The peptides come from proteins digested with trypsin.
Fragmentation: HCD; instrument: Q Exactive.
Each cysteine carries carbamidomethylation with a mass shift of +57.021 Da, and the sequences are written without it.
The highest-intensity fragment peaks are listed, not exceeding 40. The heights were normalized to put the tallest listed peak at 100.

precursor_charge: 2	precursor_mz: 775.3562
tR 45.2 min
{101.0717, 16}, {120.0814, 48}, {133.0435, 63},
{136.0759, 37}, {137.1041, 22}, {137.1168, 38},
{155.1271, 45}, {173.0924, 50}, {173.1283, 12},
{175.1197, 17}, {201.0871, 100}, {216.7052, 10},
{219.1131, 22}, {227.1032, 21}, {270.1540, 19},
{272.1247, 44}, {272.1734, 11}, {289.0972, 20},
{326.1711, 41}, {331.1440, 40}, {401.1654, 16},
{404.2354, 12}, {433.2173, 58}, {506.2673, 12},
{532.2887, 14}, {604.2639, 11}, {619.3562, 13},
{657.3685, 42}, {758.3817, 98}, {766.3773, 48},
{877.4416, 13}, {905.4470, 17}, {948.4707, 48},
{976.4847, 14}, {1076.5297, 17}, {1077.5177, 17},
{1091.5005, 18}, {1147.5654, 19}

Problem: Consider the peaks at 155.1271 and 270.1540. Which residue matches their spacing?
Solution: Subtraction gives 115.0269, which matches the residue mass of aspartate (D) (115.0269).

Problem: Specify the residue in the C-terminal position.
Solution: Lysine, K.

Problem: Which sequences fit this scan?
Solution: LGCQDAFPEVYDK[Label:13C(6)15N(2)], probability 0.90

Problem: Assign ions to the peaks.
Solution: 101.0717 (immonium Q) | 120.0814 (immonium F) | 133.0435 (immonium C(cam)) | 136.0759 (immonium Y) | 137.1168 (y1-H2O) | 155.1271 (y1) | 270.1540 (y2) | 326.1711 (internal PEV) | 331.1440 (b3) | 433.2173 (y3) | 532.2887 (y4) | 604.2639 (internal PEVYD) | 758.3817 (y6) | 905.4470 (y7) | 976.4847 (y8)

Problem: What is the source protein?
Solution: Delta(24)-sterol reductase (DHCR24, Q15392, Homo sapiens), residues 497 to 509.

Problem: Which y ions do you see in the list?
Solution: y1, y2, y3, y4, y6, y7 and y8.